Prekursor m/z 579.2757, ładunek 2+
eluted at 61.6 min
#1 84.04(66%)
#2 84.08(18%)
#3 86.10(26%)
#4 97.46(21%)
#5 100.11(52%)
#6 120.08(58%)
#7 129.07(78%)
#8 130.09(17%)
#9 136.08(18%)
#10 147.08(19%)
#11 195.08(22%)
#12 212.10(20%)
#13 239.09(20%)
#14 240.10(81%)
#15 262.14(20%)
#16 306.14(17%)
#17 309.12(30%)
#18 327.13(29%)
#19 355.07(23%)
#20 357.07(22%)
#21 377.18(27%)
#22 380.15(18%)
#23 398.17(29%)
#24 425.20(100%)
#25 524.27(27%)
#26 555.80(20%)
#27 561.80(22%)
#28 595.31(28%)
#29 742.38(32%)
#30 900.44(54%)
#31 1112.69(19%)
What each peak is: [(262.14, "y2+ +DK"), (425.20, "y3+ +Y"), (524.27, "y4+ +V"), (595.31, "y5+ +A"), (742.38, "y6+ +F"), (900.44, "y8+ +SA"), (130.09, "y1-NH3+"), (240.10, "b2-H2O+"), (327.13, "b3-H2O+"), (398.17, "b4-H2O+"), (306.14, "internal SAF"), (377.18, "internal SAFA"), (84.04, "Imm-E-H2O"), (84.08, "Imm-K-NH3"), (120.08, "Imm-F"), (136.08, "Imm-Y")]
Candidate peptides:
* EQSAFAVYDK 99%
Modified residues: none | Monoisotopic mass: 1156.5401 Da | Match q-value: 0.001 | From protein: RRM domain-containing protein (CHLRE_02g101950v5, A0A2K3E2C0) | Protein's organism: Chlamydomonas reinhardtii | Order taken from the database: E1-Q2, S3-A4, D9-K10

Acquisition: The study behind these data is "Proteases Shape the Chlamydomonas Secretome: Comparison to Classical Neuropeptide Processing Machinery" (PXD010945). Derived from Chlamydomonas reinhardtii. The sample: material: soluble secretome of mating gametes; extract: SDS-PAGE gel slice, tryptic digest. The sample was digested using trypsin. Note that the instrument was Orbitrap Fusion.